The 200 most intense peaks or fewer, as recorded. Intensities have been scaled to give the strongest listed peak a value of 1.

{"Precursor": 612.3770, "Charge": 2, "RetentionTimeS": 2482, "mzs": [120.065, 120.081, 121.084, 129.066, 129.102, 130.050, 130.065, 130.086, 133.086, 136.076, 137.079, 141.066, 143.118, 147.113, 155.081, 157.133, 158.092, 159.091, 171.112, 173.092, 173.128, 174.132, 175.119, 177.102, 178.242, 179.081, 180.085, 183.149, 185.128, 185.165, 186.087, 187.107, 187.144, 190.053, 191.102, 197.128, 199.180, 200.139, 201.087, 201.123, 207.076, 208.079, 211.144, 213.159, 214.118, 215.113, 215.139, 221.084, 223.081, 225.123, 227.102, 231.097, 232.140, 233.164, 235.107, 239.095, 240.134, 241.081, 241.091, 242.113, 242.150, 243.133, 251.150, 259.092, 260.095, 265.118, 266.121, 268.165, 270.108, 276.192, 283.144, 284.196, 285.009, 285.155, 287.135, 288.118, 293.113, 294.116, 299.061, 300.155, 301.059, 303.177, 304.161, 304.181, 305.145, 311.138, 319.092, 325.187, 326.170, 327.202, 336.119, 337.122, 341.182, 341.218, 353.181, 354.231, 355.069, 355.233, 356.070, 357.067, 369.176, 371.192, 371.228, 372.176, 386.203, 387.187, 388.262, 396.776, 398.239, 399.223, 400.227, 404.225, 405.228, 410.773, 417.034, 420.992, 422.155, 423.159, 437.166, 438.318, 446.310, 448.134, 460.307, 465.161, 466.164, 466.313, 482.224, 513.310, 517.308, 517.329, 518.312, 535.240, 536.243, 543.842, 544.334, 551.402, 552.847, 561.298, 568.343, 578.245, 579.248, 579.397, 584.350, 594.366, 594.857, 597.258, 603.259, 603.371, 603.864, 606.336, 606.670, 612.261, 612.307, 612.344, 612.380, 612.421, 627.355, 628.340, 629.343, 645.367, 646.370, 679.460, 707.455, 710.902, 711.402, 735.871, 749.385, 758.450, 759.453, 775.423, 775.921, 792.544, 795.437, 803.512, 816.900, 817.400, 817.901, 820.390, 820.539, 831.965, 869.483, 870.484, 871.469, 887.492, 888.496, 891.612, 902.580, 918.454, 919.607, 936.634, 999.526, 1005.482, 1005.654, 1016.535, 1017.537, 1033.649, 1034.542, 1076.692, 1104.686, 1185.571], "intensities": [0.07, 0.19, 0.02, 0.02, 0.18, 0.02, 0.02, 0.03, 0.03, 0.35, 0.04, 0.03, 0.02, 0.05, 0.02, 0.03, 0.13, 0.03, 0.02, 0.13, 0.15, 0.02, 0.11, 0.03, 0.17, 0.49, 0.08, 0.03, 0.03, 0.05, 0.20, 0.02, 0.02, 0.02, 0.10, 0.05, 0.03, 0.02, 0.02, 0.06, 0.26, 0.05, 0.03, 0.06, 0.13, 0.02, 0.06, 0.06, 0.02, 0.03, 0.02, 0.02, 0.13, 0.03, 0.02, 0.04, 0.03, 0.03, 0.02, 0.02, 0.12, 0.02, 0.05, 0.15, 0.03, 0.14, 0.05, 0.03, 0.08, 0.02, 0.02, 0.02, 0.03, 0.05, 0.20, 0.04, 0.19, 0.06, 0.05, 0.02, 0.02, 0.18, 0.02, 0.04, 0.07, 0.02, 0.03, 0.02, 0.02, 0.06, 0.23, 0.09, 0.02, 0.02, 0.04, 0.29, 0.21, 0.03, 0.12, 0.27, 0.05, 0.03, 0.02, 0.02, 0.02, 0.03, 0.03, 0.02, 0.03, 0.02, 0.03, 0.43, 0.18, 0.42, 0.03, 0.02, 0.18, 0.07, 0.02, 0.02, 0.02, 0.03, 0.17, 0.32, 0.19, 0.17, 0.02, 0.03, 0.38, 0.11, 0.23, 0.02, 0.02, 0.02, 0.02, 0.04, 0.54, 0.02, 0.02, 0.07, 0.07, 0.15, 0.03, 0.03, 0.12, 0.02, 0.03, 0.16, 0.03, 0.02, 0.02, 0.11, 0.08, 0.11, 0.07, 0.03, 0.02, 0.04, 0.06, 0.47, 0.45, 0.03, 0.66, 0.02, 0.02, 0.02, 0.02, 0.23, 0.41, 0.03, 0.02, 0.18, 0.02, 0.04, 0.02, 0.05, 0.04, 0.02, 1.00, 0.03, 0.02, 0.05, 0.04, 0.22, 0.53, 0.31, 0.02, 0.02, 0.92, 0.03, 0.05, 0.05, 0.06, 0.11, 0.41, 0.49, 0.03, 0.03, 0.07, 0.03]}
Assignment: RPLVLQLVNAT, probability 99%
Mass error: -0.3 ppm | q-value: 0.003 | Protein match: Dynamin-1 (DNM1, Q05193) | Neutral mass: 1222.739 Da | Peptide ends: one end was not made by the enzyme
Marked peaks: 120.065 = y1 +T; 191.102 = y2 +A; 305.145 = y3 +N; 466.313 = b4; 579.397 = b5 +L; 707.455 = b6 +Q; 354.231 = b6 2+; 820.539 = b7 +L; 410.773 = b7 2+; 919.607 = b8 +V; 460.307 = b8 2+; 1033.649 = b9 +N; 517.329 = b9 2+; 1104.686 = b10 +A; 552.847 = b10 2+; 173.092 = y2-H2O; 287.135 = y3-H2O; 288.118 = y3-NH3; 386.203 = y4-H2O; 387.187 = y4-NH3; 803.512 = b7-NH3; 902.580 = b8-NH3; 543.842 = b10-H2O 2+; 544.334 = b10-NH3 2+; 438.318 = a4; 551.402 = a5; 679.460 = a6; 792.544 = a7; 891.612 = a8; 1005.654 = a9; 1076.692 = a10; 603.371 = precursor-H2O 2+; 603.864 = precursor-NH3 2+; 612.380 = precursor 2+; 158.092 = internal NA-CO; 183.149 = internal PL-CO; 185.165 = internal LV-CO; 186.087 = internal NA; 211.144 = internal PL; 213.159 = internal LV; 214.118 = internal VN; 242.150 = internal LQ; 285.155 = internal VNA; 327.202 = internal LVN; 341.218 = internal VLQ; 355.233 = internal LQL; 398.239 = internal LVNA

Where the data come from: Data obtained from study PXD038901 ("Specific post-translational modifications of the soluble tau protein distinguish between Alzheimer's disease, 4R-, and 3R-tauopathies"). The sample was obtained from Homo sapiens. Conditions of this sample: material: post mortem brain cortex. The proteins were cleaved with trypsin. Fragmentation by HCD; spectra measured on Orbitrap Fusion Lumos.